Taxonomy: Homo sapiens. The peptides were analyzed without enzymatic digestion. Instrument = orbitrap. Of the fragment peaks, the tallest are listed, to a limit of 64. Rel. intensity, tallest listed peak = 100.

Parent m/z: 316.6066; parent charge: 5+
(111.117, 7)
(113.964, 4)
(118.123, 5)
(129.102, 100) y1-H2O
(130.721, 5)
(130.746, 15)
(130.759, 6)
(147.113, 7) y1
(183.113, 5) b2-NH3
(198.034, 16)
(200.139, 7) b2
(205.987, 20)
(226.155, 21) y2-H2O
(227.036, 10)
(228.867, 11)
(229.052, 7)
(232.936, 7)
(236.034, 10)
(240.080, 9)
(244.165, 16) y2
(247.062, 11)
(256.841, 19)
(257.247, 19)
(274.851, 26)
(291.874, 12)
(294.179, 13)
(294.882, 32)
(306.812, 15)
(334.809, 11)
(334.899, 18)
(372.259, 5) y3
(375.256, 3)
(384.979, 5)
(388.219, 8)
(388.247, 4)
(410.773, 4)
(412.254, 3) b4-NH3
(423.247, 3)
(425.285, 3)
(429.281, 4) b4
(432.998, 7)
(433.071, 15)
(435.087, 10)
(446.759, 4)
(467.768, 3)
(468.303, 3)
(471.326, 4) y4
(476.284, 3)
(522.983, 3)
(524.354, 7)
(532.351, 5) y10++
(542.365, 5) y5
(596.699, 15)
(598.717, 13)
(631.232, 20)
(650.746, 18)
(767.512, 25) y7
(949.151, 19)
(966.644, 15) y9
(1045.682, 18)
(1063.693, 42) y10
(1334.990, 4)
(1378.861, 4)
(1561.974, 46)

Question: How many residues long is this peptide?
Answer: 15 amino acid residues.

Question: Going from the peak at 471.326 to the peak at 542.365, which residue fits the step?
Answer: It works out to 71.039, which fits alanine (A) (residue mass 71.037).

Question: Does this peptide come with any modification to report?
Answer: No, there is none to report.

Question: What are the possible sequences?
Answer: KATKSPAKPKAVKPK
Estimated probability: 99%

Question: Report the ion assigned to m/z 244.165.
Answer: The ion y2 gives the peak at m/z 244.165; it corresponds to the last 2 residues (PK), charge 1+.

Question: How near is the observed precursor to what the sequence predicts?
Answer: The theoretical value, m/z 316.6069, yields a relative error of -0.9 ppm.

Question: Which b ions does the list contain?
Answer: b2 and b4.